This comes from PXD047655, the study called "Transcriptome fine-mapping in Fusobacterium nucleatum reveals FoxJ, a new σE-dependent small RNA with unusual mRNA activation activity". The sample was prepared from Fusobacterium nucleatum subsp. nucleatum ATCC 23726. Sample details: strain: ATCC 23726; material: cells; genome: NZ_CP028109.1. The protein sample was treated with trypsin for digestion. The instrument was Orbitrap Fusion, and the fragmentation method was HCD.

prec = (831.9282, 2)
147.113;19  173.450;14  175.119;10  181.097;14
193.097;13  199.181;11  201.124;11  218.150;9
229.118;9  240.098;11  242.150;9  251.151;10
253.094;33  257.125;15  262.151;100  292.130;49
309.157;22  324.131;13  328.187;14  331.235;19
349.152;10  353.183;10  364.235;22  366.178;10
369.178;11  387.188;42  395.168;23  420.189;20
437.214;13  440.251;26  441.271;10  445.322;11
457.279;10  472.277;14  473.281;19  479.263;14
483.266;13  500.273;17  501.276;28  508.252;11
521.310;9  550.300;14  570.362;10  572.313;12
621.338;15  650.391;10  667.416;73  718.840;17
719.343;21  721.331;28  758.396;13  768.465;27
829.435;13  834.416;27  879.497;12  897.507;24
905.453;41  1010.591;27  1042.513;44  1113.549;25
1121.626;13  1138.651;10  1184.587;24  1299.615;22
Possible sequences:
1. ILHDAAHAIGAICDSR 0.99
Modifications: none
Formula: C70H115N23O22S
Monoisotopic mass: 1661.8308 Da
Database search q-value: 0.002
Protein: UDP-4-keto-6-deoxy-N-acetylglucosamine 4-aminotransferase (pseC, D5RFF7)
Location: 152-167
Species: Fusobacterium nucleatum
Order not fixed by the main ion series: A11-D14
Annotation: y(2) 262.151, y(10) 1042.513, y(9) 905.453, y(7) 721.331, y(8) 834.416, y(11) 1113.549, y(12) 1184.587, HDAA internal 395.168, y(13) 1299.615, b(3) 364.235, y(14)++ M+1 719.343, y(14)++ 718.840, b(10)++ 500.273, b(6) 621.338, b(5) 550.300, b(4) 479.263, LHDA internal 437.214, b(8) 829.435, HDA internal 324.131, b(7) 758.396, a(2) 199.181, LHD internal 366.178, y(1) 175.119, AIG internal 242.150